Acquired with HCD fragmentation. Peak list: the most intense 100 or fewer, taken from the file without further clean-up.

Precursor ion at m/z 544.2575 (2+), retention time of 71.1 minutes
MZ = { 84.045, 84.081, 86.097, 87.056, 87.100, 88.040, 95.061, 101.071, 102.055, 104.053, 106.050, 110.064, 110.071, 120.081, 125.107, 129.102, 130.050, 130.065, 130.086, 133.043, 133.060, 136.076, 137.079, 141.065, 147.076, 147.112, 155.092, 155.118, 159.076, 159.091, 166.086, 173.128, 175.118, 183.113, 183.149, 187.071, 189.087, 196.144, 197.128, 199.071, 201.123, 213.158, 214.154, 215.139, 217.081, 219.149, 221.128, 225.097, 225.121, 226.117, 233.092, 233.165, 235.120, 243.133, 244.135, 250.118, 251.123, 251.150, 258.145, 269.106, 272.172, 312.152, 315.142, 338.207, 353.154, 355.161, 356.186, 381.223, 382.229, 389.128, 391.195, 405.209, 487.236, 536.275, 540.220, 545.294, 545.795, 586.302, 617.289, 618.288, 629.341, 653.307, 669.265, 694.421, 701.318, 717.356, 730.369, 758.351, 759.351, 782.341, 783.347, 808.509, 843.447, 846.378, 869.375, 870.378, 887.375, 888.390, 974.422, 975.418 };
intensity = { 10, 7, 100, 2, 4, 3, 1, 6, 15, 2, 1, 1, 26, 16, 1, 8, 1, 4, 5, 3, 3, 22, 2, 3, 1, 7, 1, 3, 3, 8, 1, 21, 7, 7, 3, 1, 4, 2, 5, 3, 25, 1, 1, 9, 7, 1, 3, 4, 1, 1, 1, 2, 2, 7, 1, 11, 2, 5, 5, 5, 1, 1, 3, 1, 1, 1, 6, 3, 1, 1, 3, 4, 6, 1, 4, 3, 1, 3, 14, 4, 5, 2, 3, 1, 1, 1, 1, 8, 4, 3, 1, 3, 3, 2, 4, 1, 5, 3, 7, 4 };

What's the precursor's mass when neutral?
Neutral mass: 1086.500 Da; formula: (m/z − 1.00728) × 2.

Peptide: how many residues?
10 residues in total.

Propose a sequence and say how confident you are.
{"LSEGDVMHLS": "99%"}

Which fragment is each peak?
84.045 [Imm-E-H2O]; 86.097 [Imm-L/I]; 87.100 [Imm-L/I 13C]; 88.040 [y(1)-H2O]; 102.055 [Imm-E]; 104.053 [Imm-M]; 106.050 [y(1)]; 110.071 [Imm-H]; 159.076 [EG-CO internal]; 173.128 [a(2)]; 183.113 [b(2)-H2O]; 187.071 [EG internal]; 189.087 [SE-CO internal]; 199.071 [SE-H2O internal]; 201.123 [b(2)]; 217.081 [SE internal]; 251.150 [HL internal]; 269.106 [MH internal]; 312.152 [b(3)-H2O]; 356.186 [y(3)]; 389.128 [SEGD internal]; 487.236 [y(4)]; 586.302 [y(5)]; 701.318 [y(6)]; 758.351 [y(7)]; 759.351 [y(7) 13C]; 869.375 [b(8)]; 870.378 [b(8) 13C]; 887.375 [y(8)]; 974.422 [y(9)]; 975.418 [y(9) 13C]

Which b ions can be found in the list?
b2 and b8.

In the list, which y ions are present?
y1, y3, y4, y5, y6, y7, y8 and y9.